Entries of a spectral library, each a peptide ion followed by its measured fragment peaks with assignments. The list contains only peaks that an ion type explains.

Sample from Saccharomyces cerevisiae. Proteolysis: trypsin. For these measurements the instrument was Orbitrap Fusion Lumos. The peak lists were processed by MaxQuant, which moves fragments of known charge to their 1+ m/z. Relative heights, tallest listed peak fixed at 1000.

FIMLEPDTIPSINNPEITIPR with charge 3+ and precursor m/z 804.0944
-----
185.092 [47] (int PS)
217.137 [49] (int IM-CO)
227.103 [54] (int EP)
233.165 [168] (a2)
245.131 [44] (int IM)
261.160 [151] (b2)
272.172 [200] (y2)
296.124 [109] (int PDT-H2O)
314.135 [121] (int PDT)
374.175 [79] (int MLE)
385.257 [56] (y3)
392.201 [116] (b3)
399.225 [94] (int TIPS)
412.221 [66] (int PSIN)
413.246 [54] (y7(2+))
427.218 [42] (int PDTI)
486.304 [145] (y4)
526.265 [72] (int PSINN)
599.389 [110] (y5)
606.332 [41] (a5)
634.330 [57] (b5)
728.434 [77] (y6)
825.485 [779] (y7)
1036.543 [43] (y9-NH3)
1053.570 [307] (y9)
1060.538 [66] (b9)
1253.681 [62] (y11)
1333.718 [173] (y12-NH3)
1350.741 [1000] (y12)
-----
Reliability: 99%